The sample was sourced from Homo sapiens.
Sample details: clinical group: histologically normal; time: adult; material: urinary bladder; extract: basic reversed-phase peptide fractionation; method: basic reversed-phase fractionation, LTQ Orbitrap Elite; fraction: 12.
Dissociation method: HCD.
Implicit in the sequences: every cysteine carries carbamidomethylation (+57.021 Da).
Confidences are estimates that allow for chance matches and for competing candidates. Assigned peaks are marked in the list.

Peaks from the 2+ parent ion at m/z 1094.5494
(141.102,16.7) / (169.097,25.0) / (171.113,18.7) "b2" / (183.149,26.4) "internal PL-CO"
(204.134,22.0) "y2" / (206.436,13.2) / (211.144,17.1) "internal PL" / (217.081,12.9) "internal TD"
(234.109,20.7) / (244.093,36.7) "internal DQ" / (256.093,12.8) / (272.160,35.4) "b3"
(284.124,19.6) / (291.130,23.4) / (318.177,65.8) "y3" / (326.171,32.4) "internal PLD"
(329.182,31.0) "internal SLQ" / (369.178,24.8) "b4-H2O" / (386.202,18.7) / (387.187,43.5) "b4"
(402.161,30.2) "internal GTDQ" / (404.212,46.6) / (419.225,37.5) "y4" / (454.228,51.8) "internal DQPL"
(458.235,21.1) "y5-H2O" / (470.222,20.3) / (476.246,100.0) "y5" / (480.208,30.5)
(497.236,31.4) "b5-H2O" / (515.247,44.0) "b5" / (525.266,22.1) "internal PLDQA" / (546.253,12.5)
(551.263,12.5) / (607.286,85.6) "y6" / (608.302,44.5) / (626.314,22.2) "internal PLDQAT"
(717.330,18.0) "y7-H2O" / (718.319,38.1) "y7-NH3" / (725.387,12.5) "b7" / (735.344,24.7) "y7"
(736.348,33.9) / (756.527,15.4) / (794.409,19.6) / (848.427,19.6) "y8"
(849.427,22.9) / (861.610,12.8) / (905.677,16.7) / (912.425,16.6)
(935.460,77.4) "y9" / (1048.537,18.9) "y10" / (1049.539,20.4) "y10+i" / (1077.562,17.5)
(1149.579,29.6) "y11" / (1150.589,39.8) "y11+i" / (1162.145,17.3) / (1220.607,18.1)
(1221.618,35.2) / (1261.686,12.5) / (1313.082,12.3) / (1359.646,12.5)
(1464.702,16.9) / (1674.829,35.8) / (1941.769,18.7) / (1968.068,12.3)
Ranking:
- LGTDQPLDQATISLQMGTNKG 99%
PTMs: none | Chemical formula: C91H154N26O34S | Matched intensity: 63% | Protein: Calponin-1 (CNN1, P51911) | Location: 193-213 | Species: Homo sapiens | Precursor neutral mass: 2187.084 Da | Order not shown by the fragments: L1-G2, P6-L7, D8-A10, K20-G21